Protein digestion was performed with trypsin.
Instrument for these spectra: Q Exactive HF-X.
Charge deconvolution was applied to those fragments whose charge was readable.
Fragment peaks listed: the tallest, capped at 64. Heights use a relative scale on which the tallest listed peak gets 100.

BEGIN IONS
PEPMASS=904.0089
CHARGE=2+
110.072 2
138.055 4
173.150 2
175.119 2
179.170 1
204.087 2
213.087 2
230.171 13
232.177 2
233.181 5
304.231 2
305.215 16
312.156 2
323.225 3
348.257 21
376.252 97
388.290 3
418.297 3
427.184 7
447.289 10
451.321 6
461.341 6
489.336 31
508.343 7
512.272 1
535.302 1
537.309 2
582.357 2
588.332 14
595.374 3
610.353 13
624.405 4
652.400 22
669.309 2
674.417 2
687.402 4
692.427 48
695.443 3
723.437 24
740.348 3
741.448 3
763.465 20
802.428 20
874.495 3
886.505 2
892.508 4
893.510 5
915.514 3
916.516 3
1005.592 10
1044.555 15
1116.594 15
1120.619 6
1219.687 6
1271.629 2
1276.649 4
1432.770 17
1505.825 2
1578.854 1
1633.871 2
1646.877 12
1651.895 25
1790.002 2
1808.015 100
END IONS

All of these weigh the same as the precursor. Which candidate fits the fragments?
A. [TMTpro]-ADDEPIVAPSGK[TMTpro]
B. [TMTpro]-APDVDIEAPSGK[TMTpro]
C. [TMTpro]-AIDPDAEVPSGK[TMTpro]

Chosen: B ([TMTpro]-APDVDIEAPSGK[TMTpro]).

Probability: 0.99
What each peak is: y1 (451.321); y2 (508.343); y3 (595.374); y4 (692.427); y5 (763.465); y6 (892.508); y7 (1005.592); y8 (1120.619); y9 (1219.687); y9 2+ (610.353); b1 (376.252); b3 (588.332); b4 (687.402); b5 (802.428); b6 (915.514); b7 (1044.555); y4-H2O (674.417); y6-H2O (874.495); a1 (348.257); internal PD (213.087); internal PDV (312.156); internal PDVD (427.184); internal PDVDIE (669.309); intact tag (305.215); b6 M+1 (916.516)